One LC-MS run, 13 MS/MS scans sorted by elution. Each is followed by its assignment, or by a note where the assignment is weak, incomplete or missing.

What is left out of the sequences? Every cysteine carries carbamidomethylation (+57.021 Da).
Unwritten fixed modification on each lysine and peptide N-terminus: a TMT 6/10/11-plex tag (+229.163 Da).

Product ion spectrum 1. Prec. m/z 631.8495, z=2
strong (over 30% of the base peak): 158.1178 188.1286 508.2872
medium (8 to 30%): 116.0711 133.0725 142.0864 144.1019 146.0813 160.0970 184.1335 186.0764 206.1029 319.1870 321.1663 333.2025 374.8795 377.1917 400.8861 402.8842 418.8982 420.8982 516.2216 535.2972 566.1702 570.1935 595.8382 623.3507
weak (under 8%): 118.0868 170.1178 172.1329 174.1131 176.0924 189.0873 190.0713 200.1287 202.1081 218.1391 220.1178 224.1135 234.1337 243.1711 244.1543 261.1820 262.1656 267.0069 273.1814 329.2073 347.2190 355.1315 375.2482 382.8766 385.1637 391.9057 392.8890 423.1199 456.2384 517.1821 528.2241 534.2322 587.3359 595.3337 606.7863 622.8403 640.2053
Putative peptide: not identified

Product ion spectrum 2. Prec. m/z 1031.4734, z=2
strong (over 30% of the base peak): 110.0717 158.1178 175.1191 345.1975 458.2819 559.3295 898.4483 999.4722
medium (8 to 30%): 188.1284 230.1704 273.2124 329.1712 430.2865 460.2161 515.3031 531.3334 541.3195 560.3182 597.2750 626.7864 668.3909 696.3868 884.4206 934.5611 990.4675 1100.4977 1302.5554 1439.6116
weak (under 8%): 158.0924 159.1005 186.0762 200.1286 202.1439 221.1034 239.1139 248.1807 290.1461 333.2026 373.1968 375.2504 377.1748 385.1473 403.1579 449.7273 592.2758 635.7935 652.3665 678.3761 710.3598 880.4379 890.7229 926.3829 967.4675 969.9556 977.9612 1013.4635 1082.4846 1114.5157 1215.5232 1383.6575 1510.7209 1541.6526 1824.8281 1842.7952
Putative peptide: DLTHSDSESSLHM(ox)SDR (secure, 99%)
Precursor mass error: +2.4 ppm; Protein: Stromal interaction molecule 1 (Stim1, P70302); Position in protein: 515-530; Organism: Mus musculus; Stretches of unproven order: S5-D6, S7-E8, S9-M13
Explained peaks: 110.0717 [immonium H]; 158.0924 [y1-NH3]; 175.1191 [y1]; 221.1034 [internal TH-H2O]; 230.1704 [whole tag]; 239.1139 [internal TH]; 290.1461 [y2]; 345.1975 [b1]; 377.1748 [y3]; 430.2865 [a2]; 458.2819 [b2]; 460.2161 [y4-CH4SO]; 531.3334 [a3]; 541.3195 [b3-H2O]; 559.3295 [b3]; 592.2758 [b9-H2O++]; 597.2750 [y5-CH4SO]; 635.7935 [b10-H2O++]; 668.3909 [a4]; 678.3761 [b4-H2O]; 696.3868 [b4]; 710.3598 [y6-CH4SO]; 880.4379 [b6-H2O]; 884.4206 [y8-CH4SO]; 898.4483 [b6]; 967.4675 [b7-H2O]; 999.4722 [precursor-CH4SO++]; 1013.4635 [y9-CH4SO]; 1100.4977 [y10-CH4SO]; 1114.5157 [b8]; 1215.5232 [y11-CH4SO]; 1302.5554 [y12-CH4SO]; 1383.6575 [b11-H2O]; 1439.6116 [y13-CH4SO]

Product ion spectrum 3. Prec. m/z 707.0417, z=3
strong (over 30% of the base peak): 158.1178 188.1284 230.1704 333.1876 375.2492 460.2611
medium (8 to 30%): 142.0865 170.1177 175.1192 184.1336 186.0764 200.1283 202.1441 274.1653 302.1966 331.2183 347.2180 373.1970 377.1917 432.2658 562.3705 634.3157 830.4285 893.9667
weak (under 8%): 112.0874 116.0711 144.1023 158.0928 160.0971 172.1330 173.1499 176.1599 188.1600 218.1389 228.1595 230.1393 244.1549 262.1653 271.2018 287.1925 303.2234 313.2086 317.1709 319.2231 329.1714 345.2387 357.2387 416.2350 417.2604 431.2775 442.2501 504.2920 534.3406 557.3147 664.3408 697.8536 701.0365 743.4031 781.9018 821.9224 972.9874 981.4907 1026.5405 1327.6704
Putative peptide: TEPPASSNKDSVDSAR (probable, 90%)
Precursor mass error: +3.5 ppm; Protein: Fibronectin type-III domain-containing protein 3A (Fndc3a, Q8BX90); Position in protein: 1148-1163; Organism: Mus musculus; Stretches of unproven order: P4-A5, S6-D10, S11-D13, S14-A15
Explained peaks: 112.0874 [immonium R-NH3]; 158.0928 [y1-NH3]; 175.1192 [y1]; 230.1704 [whole tag]; 303.2234 [a1]; 331.2183 [b1]; 333.1876 [y3]; 432.2658 [a2]; 442.2501 [b2-H2O]; 460.2611 [b2]; 557.3147 [b3]; 634.3157 [y6]; 697.8536 [y11++]; 701.0365 [precursor-H2O+++]; 743.4031 [b10++]; 781.9018 [y13++]; 821.9224 [y14-NH3++]; 830.4285 [y14++]; 893.9667 [b13++]

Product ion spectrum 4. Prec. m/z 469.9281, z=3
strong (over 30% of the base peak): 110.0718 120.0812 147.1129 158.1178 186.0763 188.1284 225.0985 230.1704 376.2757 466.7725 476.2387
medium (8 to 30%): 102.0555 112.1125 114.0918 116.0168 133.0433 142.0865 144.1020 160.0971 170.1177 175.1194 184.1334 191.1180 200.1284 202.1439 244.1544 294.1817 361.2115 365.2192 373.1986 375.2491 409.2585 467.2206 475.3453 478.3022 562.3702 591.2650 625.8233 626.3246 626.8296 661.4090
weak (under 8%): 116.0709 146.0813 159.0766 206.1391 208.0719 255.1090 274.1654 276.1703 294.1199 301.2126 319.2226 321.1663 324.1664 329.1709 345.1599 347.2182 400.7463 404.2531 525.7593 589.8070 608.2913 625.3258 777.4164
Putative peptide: MDDRGEVK (secure, 99%)
Precursor mass error: +2.2 ppm; Protein: Regulator of MON1-CCZ1 complex (Rmc1, Q8VC42); Position in protein: 61-68; Organism: Mus musculus; Stretches of unproven order: G5-E6
Explained peaks: 102.0555 [immonium E]; 230.1704 [whole tag]; 294.1817 [y3-NH3++]; 361.2115 [b1]; 376.2757 [y1]; 400.7463 [y5-NH3++]; 409.2585 [y5++]; 466.7725 [y6++]; 467.2206 [b6++]; 475.3453 [y2]; 476.2387 [b2]; 591.2650 [b3]; 661.4090 [y4]

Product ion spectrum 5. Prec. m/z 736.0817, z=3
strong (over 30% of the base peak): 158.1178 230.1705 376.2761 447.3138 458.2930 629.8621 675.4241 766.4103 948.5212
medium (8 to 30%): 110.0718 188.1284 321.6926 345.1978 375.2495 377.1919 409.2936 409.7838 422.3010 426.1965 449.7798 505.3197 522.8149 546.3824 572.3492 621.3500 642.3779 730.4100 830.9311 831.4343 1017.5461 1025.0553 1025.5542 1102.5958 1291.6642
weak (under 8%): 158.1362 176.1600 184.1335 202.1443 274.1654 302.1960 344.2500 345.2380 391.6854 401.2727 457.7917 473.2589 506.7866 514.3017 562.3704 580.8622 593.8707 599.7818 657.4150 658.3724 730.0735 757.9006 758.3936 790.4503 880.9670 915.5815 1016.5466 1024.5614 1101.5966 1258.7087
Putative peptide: RKGDEVDGTDEVAK (secure, 99%)
Precursor mass error: +1.0 ppm; Protein: Poly [ADP-ribose] polymerase 1 (Parp1, P11103); Position in protein: 208-221; Organism: Mus musculus; Stretches of unproven order: R1-D4
Explained peaks: 230.1705 [whole tag]; 376.2761 [y1]; 447.3138 [y2]; 449.7798 [b4-NH3++]; 458.2930 [b4++]; 514.3017 [b5-NH3++]; 522.8149 [b5++]; 546.3824 [y3]; 572.3492 [b6++]; 621.3500 [b7-NH3++]; 629.8621 [b7++]; 657.4150 [y4-H2O]; 658.3724 [b8++]; 675.4241 [y4]; 730.0735 [precursor-H2O+++]; 730.4100 [precursor-NH3+++]; 757.9006 [b10-NH3++]; 766.4103 [b10++]; 790.4503 [y5]; 830.9311 [b11++]; 831.4343 [b11++ isotope]; 915.5815 [b4]; 948.5212 [y7]; 1258.7087 [b7]; 1291.6642 [y10]

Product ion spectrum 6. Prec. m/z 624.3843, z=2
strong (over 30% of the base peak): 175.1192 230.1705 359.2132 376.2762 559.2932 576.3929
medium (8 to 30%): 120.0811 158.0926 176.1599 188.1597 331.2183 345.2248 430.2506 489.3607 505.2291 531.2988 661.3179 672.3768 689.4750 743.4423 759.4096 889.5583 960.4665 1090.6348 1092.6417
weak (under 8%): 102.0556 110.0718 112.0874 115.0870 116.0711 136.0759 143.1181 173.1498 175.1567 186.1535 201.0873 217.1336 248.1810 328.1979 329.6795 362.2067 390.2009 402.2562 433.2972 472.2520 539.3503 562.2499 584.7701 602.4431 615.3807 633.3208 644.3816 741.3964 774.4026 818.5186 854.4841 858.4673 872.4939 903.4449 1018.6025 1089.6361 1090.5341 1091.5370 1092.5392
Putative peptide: EAEISLK (probable, 95%)
Precursor mass error: +0.2 ppm; Protein: PC4 and SFRS1-interacting protein (Psip1, Q99JF8); Position in protein: 516-522; Organism: Mus musculus; Stretches of unproven order: none
Explained peaks: 102.0556 [immonium E]; 201.0873 [internal AE]; 230.1705 [whole tag]; 331.2183 [a1]; 359.2132 [b1]; 376.2762 [y1]; 402.2562 [a2]; 430.2506 [b2]; 489.3607 [y2]; 531.2988 [a3]; 559.2932 [b3]; 576.3929 [y3]; 615.3807 [precursor-H2O++]; 644.3816 [a4]; 672.3768 [b4]; 689.4750 [y4]; 741.3964 [b5-H2O]; 759.4096 [b5]; 818.5186 [y5]; 854.4841 [b6-H2O]; 872.4939 [b6]; 889.5583 [y6]

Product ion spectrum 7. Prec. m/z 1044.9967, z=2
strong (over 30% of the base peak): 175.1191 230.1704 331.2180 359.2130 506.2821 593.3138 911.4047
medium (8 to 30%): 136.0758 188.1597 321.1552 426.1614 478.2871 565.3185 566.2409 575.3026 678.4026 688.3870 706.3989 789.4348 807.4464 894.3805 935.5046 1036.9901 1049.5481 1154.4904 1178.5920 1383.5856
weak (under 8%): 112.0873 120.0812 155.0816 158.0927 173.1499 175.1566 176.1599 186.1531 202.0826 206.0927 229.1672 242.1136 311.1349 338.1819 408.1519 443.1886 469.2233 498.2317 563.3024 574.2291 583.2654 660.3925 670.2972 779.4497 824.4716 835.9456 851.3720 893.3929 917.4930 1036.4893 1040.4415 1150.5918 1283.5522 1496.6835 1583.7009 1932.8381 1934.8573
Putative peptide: EFSLTQNEPGSSNMYR (secure, 99%)
Precursor mass error: +0.2 ppm; Protein: Isoform 3 of Titin (Ttn, A2ASS6-3); Position in protein: 4448-4463; Organism: Mus musculus; Stretches of unproven order: P9-S11
Explained peaks: 112.0873 [immonium R-NH3]; 120.0812 [immonium F]; 136.0758 [immonium Y]; 155.0816 [internal PG]; 158.0927 [y1-NH3]; 175.1191 [y1]; 202.0826 [internal SN]; 230.1704 [whole tag]; 242.1136 [internal PGS]; 321.1552 [y2-NH3]; 331.2180 [a1]; 338.1819 [y2]; 359.2130 [b1]; 443.1886 [internal PGSSN]; 469.2233 [y3]; 478.2871 [a2]; 506.2821 [b2]; 565.3185 [a3]; 566.2409 [y4-NH3]; 574.2291 [internal PGSSNM]; 575.3026 [b3-H2O]; 583.2654 [y4]; 593.3138 [b3]; 670.2972 [y5]; 678.4026 [a4]; 688.3870 [b4-H2O]; 706.3989 [b4]; 779.4497 [a5]; 789.4348 [b5-H2O]; 807.4464 [b5]; 893.3929 [y8-H2O]; 894.3805 [y8-NH3]; 911.4047 [y8]; 917.4930 [b6-H2O]; 935.5046 [b6]; 1036.4893 [precursor-NH3++]; 1036.9901 [precursor-NH3++ isotope]; 1040.4415 [y9]; 1049.5481 [b7]; 1150.5918 [a8]; 1154.4904 [y10]; 1178.5920 [b8]; 1383.5856 [y12]; 1496.6835 [y13]; 1583.7009 [y14]

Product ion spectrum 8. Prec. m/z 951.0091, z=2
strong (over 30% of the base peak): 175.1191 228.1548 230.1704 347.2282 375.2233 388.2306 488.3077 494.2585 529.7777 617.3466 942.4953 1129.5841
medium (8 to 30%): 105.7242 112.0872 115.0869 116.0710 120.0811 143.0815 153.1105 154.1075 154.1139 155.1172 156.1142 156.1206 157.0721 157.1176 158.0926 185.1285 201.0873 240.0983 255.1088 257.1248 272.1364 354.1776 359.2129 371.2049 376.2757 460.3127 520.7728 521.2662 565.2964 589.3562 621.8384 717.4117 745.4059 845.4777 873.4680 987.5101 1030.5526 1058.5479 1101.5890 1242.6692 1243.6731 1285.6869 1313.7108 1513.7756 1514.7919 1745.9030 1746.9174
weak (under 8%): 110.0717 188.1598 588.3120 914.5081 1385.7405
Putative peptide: unidentified

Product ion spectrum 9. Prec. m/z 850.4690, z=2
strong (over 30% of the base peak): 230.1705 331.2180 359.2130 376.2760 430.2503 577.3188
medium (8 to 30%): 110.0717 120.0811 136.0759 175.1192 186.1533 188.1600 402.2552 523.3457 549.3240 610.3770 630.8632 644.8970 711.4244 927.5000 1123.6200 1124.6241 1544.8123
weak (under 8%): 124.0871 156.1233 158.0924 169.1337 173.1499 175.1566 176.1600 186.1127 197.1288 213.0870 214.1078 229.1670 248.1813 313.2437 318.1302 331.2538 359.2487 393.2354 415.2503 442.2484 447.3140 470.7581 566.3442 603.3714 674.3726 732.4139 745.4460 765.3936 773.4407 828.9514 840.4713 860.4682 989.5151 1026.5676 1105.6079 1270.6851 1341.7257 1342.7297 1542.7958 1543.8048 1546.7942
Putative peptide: EAFPVSETSFK (secure, 99%)
Precursor mass error: +0.0 ppm; Protein: TBC1 domain family member 1 (Tbc1d1, Q60949); Position in protein: 545-555; Organism: Mus musculus; Stretches of unproven order: none
Explained peaks: 120.0811 [immonium F]; 169.1337 [internal PV-CO]; 197.1288 [internal PV]; 230.1705 [whole tag]; 318.1302 [internal SET]; 331.2180 [a1]; 359.2130 [b1]; 359.2487 [y1-NH3]; 376.2760 [y1]; 402.2552 [a2]; 430.2503 [b2]; 523.3457 [y2]; 549.3240 [a3]; 577.3188 [b3]; 610.3770 [y3]; 674.3726 [b4]; 711.4244 [y4]; 745.4460 [a5]; 773.4407 [b5]; 840.4713 [y5]; 860.4682 [b6]; 927.5000 [y6]; 989.5151 [b7]; 1026.5676 [y7]; 1105.6079 [y8-H2O]; 1123.6200 [y8]; 1124.6241 [y8 isotope]; 1270.6851 [y9]; 1341.7257 [y10]; 1342.7297 [y10 isotope]

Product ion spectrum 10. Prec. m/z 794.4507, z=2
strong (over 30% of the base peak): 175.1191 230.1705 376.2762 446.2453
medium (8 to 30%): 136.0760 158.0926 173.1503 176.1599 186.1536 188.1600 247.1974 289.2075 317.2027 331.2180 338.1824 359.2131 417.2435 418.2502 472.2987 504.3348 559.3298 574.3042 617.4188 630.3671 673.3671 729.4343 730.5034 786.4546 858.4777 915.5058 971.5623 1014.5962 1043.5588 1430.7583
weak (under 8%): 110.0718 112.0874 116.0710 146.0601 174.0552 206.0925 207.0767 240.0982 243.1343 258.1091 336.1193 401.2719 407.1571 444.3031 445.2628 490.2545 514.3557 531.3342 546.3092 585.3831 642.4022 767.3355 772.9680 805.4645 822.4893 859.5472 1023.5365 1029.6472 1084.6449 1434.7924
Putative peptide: SQEVLEQLIGSR (secure, 99%)
Precursor mass error: +2.4 ppm; Protein: Protein AMN1 homolog (Amn1, B8JKV0); Position in protein: 237-248; Organism: Mus musculus; Stretches of unproven order: L8-S11
Explained peaks: 112.0874 [immonium R-NH3]; 158.0926 [y1-NH3]; 175.1191 [y1]; 230.1705 [whole tag]; 289.2075 [a1]; 317.2027 [b1]; 445.2628 [b2]; 546.3092 [a3]; 574.3042 [b3]; 673.3671 [b4]; 786.4546 [b5]; 915.5058 [b6]; 1014.5962 [y9]; 1043.5588 [b7]

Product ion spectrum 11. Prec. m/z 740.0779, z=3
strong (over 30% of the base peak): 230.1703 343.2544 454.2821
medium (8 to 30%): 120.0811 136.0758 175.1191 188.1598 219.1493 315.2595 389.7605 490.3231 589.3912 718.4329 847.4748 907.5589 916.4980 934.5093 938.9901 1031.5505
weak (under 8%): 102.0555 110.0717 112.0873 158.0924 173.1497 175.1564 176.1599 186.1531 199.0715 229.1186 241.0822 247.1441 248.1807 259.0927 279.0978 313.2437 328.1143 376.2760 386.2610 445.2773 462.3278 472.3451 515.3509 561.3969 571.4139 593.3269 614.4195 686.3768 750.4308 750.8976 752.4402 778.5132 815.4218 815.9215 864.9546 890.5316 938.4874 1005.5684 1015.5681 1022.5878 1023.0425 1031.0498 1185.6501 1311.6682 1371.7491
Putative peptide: IFVEESVYDEFVKR (secure, 99%)
Precursor mass error: +1.4 ppm; Protein: Aldehyde dehydrogenase 1A1 (Aldh1a1, P24549); Position in protein: 309-322; Organism: Mus musculus; Stretches of unproven order: F11-K13
Explained peaks: 102.0555 [immonium E]; 112.0873 [immonium R-NH3]; 120.0811 [immonium F]; 136.0758 [immonium Y]; 158.0924 [y1-NH3]; 175.1191 [y1]; 219.1493 [internal FV-CO]; 229.1186 [internal VE]; 230.1703 [whole tag]; 241.0822 [internal EE-H2O]; 247.1441 [internal FV]; 259.0927 [internal EE]; 279.0978 [internal YD]; 315.2595 [a1]; 343.2544 [b1]; 389.7605 [y4++]; 445.2773 [y5-H2O++]; 454.2821 [y5++]; 462.3278 [a2]; 490.3231 [b2]; 515.3509 [y2-NH3]; 561.3969 [a3]; 589.3912 [b3]; 593.3269 [y7++]; 614.4195 [y3-NH3]; 686.3768 [y9++]; 718.4329 [b4]; 750.8976 [y10++]; 778.5132 [y4]; 815.4218 [y11++]; 815.9215 [y11++ isotope]; 847.4748 [b5]; 864.9546 [y12++]; 890.5316 [y5-NH3]; 907.5589 [y5]; 916.4980 [b6-H2O]; 934.5093 [b6]; 938.4874 [y13++]; 938.9901 [y13++ isotope]; 1015.5681 [b7-H2O]; 1022.5878 [y6]; 1185.6501 [y7]; 1311.6682 [b9]; 1371.7491 [y9]

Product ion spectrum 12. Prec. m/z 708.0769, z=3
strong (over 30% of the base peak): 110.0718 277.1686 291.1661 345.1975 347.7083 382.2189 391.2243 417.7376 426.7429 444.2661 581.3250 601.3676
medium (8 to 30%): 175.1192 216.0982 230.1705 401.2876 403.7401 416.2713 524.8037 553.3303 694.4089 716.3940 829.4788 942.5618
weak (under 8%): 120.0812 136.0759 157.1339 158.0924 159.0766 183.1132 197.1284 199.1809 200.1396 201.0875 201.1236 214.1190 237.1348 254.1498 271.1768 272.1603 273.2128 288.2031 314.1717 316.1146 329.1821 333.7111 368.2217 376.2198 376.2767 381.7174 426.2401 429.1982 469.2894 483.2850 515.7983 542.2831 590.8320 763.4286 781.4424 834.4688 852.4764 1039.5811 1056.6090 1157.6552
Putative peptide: DVHLSALTNILDAELIR (secure, 99%)
Precursor mass error: +4.3 ppm; Protein: Plasminogen activator inhibitor 1 (Serpine1, P22777); Position in protein: 267-283; Organism: Mus musculus; Stretches of unproven order: A13-E14
Explained peaks: 110.0718 [immonium H]; 158.0924 [y1-NH3]; 159.0766 [internal SA]; 175.1192 [y1]; 183.1132 [internal LS-H2O]; 201.0875 [internal AE]; 201.1236 [internal LS]; 216.0982 [internal TN]; 230.1705 [whole tag]; 237.1348 [internal VH]; 254.1498 [internal LSA-H2O]; 271.1768 [y2-NH3]; 272.1603 [internal LSA]; 288.2031 [y2]; 291.1661 [b3++]; 314.1717 [internal AEL]; 316.1146 [internal DAE]; 329.1821 [internal LTN]; 345.1975 [b1]; 347.7083 [b4++]; 382.2189 [b5-H2O++]; 391.2243 [b5++]; 401.2876 [y3]; 416.2713 [a2]; 417.7376 [b6-H2O++]; 426.7429 [b6++]; 429.1982 [internal LDAE]; 444.2661 [b2]; 483.2850 [b7++]; 524.8037 [b8-H2O++]; 553.3303 [a3]; 581.3250 [b3]; 590.8320 [b9++]; 601.3676 [y5]; 694.4089 [b4]; 716.3940 [y6]; 763.4286 [b5-H2O]; 781.4424 [b5]; 829.4788 [y7]; 834.4688 [b6-H2O]; 852.4764 [b6]; 942.5618 [y8]; 1039.5811 [y9-NH3]; 1056.6090 [y9]; 1157.6552 [y10]

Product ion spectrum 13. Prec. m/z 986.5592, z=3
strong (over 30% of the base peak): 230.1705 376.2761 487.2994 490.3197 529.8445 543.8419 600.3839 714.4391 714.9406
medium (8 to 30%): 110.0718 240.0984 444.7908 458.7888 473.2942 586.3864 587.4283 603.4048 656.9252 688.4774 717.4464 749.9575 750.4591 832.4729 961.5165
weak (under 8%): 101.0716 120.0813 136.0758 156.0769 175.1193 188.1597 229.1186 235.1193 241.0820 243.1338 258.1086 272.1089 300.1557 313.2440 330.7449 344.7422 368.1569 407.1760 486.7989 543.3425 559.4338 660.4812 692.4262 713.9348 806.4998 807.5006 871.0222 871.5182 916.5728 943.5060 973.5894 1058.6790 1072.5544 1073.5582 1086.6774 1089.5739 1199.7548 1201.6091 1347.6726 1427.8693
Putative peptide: KTPMGIILDALEQQEDNINK (secure, 99%)
Precursor mass error: +1.5 ppm; Protein: PRA1 family protein 3 (Arl6ip5, Q8R5J9); Position in protein: 159-178; Organism: Mus musculus; Stretches of unproven order: P3-M4
Explained peaks: 101.0716 [immonium Q]; 229.1186 [internal LD]; 230.1705 [whole tag]; 240.0984 [internal EQ-H2O]; 243.1338 [internal LE]; 258.1086 [internal EQ]; 300.1557 [internal LDA]; 344.7422 [b2++]; 376.2761 [y1]; 458.7888 [b4++]; 473.2942 [y2-NH3]; 487.2994 [b5++]; 490.3197 [y2]; 543.8419 [b6++]; 559.4338 [a1]; 587.4283 [b1]; 600.3839 [b7++]; 603.4048 [y3]; 656.9252 [b8++]; 660.4812 [a2]; 688.4774 [b2]; 714.4391 [b9++]; 714.9406 [b9++ isotope]; 717.4464 [y4]; 749.9575 [b10++]; 750.4591 [b10++ isotope]; 806.4998 [b11++]; 832.4729 [y5]; 871.0222 [b12++]; 871.5182 [b12++ isotope]; 916.5728 [b4]; 943.5060 [y6-H2O]; 961.5165 [y6]; 973.5894 [b5]; 1058.6790 [a6]; 1072.5544 [y7-NH3]; 1073.5582 [y7-NH3 isotope]; 1086.6774 [b6]; 1089.5739 [y7]; 1199.7548 [b7]; 1427.8693 [b9]

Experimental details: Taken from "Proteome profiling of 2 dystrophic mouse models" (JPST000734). This sample is of Mus musculus origin. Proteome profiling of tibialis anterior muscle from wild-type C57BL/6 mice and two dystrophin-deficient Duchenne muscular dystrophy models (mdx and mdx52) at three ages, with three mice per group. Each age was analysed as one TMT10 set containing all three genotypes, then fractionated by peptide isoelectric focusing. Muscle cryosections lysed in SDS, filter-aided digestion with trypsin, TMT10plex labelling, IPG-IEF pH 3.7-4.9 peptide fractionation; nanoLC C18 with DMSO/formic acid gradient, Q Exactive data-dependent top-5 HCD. Experimental condition: strain: C57BL/6 background; material: tibialis anterior muscle; health: mixed: healthy and Duchenne muscular dystrophy models; multiplexed genotypes: wild type, mdx, mdx52 (3 mice each); fraction: IEF fraction 47. Digestion was done with trypsin. For these measurements the instrument was Q Exactive and fragmentation was done by HCD.